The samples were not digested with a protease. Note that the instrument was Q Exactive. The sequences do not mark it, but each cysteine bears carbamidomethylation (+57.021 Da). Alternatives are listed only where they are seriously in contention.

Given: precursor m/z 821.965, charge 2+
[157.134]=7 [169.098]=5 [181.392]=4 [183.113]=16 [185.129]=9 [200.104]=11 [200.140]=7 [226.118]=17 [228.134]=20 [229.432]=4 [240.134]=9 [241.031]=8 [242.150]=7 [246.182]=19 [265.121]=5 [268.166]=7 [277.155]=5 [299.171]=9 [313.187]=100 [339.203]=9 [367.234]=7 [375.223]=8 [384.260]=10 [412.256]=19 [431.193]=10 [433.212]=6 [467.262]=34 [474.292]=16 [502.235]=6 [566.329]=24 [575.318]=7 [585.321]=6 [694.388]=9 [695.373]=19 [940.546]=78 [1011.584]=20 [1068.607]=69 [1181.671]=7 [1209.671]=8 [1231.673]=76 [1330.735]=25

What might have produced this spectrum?
LAQVYGAPQLQVEKV
Confidence: 99%
Runners-up: none close

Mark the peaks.
- 157.134: a2
- 169.098: internal AP
- 185.129: b2
- 200.104: internal AQ
- 200.140: internal QV-CO
- 226.118: internal PQ
- 228.134: internal QV
- 242.150: internal QL
- 246.182: y2
- 299.171: internal AQV
- 313.187: b3
- 339.203: internal PQL
- 375.223: y3
- 384.260: a4
- 412.256: b4
- 467.262: internal PQLQ
- 474.292: y4
- 566.329: internal PQLQV
- 575.318: b5
- 585.321: y5-NH3
- 695.373: internal PQLQVE
- 940.546: y8
- 1011.584: y9
- 1068.607: y10
- 1231.673: y11
- 1330.735: y12

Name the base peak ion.
m/z 313.187 = b3; the first 3 residues (LAQ), charge 1+.

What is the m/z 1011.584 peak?
Peak at m/z 1011.584, assigned y9: the last 9 residues (APQLQVEKV), charge 1+.